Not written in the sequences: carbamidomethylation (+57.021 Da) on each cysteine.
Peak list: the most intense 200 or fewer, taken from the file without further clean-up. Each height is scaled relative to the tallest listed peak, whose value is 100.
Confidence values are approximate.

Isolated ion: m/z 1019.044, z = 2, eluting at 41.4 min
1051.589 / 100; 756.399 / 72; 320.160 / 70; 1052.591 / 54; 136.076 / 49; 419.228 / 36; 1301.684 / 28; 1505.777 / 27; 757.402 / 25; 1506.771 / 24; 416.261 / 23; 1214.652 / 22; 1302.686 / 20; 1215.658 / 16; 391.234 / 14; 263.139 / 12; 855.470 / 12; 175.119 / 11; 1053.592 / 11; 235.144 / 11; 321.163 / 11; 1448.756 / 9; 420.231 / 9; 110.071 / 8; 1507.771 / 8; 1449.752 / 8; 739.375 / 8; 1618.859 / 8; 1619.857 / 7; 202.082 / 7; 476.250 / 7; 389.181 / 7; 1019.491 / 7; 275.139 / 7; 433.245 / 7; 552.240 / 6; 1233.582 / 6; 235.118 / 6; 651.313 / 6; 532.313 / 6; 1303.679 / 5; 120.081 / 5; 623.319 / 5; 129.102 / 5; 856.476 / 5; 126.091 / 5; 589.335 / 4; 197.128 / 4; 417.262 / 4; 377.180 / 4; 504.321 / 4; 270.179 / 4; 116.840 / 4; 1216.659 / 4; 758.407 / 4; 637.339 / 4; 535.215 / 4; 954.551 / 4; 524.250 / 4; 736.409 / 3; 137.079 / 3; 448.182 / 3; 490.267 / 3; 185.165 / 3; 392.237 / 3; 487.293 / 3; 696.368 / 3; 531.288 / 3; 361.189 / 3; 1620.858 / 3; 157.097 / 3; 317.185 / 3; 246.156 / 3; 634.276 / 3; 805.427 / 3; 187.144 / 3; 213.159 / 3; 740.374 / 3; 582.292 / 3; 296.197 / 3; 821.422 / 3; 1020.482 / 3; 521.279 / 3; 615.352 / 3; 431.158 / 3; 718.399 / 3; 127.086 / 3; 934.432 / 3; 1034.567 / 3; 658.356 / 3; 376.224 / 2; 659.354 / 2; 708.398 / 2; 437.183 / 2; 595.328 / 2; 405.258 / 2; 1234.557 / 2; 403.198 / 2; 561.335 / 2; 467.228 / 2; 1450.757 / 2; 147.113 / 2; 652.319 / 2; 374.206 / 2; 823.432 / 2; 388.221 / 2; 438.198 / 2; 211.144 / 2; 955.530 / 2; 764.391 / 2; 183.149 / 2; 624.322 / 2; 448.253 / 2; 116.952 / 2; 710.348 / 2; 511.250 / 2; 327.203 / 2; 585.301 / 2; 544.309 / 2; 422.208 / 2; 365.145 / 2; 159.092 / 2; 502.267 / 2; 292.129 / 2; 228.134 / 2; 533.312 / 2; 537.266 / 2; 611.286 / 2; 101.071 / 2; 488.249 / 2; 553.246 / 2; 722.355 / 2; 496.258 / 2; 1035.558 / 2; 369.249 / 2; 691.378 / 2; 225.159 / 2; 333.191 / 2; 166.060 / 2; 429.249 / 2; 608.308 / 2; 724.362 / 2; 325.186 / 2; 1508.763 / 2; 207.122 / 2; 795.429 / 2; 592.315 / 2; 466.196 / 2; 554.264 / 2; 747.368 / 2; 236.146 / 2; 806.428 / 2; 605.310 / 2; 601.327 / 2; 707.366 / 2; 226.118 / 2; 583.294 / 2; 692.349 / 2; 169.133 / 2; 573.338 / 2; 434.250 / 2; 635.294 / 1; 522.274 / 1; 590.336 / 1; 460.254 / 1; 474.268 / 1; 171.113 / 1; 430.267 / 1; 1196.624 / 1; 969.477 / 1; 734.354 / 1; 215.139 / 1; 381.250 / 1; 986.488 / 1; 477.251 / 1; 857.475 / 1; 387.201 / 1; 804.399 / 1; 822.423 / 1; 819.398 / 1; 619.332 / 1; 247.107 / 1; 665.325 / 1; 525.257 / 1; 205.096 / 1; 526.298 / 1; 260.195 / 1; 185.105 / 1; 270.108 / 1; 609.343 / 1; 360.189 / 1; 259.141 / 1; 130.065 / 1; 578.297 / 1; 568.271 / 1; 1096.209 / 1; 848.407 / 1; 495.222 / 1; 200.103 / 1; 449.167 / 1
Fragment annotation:
y1	175.12
y2	246.16
y3	416.26
y4	531.29
y6	756.40
y7	855.47
y9	1051.59
y9++	526.30
y10	1214.65
y11	1301.68
y12	1448.76
y13	1505.78
y14	1618.86
b2	157.10
b3	320.16
b4	419.23
b5	532.31
b6	589.34
b7	736.41
b8	823.43
y6-NH3	739.38
y9-NH3	1034.57
b7-H2O	718.40
b8-H2O	805.43
a2	129.10
a4	391.23
a5	504.32
a6	561.34
int(PV-CO)	169.13
int(IG)	171.11
int(VI-CO)	185.17
int(PV)	197.13
int(GF)	205.10
int(VI)	213.16
int(PQ)	226.12
int(VY-CO)	235.14
int(VY)	263.14
int(VIG)	270.18
int(GFS)	292.13
int(PVV)	296.20
int(VPQ)	325.19
int(YPV)	360.19
int(YVI)	376.22
int(YVIG)	433.25
int(FSYP)	495.22
int(PQDK[+42.0106])	511.25
int(PQDK[+42.0106]A)	582.29
Q immonium	101.07
F immonium	120.08
K(ac)-NH3 immonium	126.09
Y immonium	136.08
Y immonium isotope	137.08
int(VY-CO) isotope	236.15
b3 isotope	321.16
a4 isotope	392.24
y3 isotope	417.26
b4 isotope	420.23
int(YVIG) isotope	434.25
b5 isotope	533.31
int(PQDK[+42.0106]A) isotope	583.29
b6 isotope	590.34
y6-NH3 isotope	740.37
y6 isotope	757.40
y6 2nd isotope	758.41
b8-H2O isotope	806.43
y7 isotope	856.48
y7 2nd isotope	857.48
y9 isotope	1052.59
y9 2nd isotope	1053.59
y10 isotope	1215.66
y10 2nd isotope	1216.66
y11 isotope	1302.69
y11 2nd isotope	1303.68
y12 isotope	1449.75
y12 2nd isotope	1450.76
y13 isotope	1506.77
y13 2nd isotope	1507.77
y13 3rd isotope	1508.76
y14 isotope	1619.86
y14 2nd isotope	1620.86
Putative peptide: GVYVIGFSYPVVPQDK[+42.0106]AR (0.99)
Molecular formula: C96H145N23O26; Monoisotopic mass: 2036.0731 Da; Bond coverage: 14 of 17; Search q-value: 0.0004; From protein: 2-amino-3-ketobutyrate coenzyme A ligase (kbl, Q9L232); Organism: Streptomyces coelicolor; Neutral mass: 2036.073 Da

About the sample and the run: The sample derives from Streptomyces coelicolor. The study maps lysine acetylation and succinylation in Streptomyces coelicolor and tests how deleting the sirtuin-type deacylases CobB1 and CobB2 changes them. Wild type was profiled for the acetylome, and wild type, ∆SccobB1 and ∆SccobB2 were quantified in three biological replicates after antibody enrichment of acetylated or succinylated peptides. Sample details: strain: M145; material: mycelium cells; medium: TSB with 50 mM glucose; time: log phase, 2 days. Proteolysis: trypsin. The fragmentation method was HCD, and the measurements were made on Q Exactive HF-X.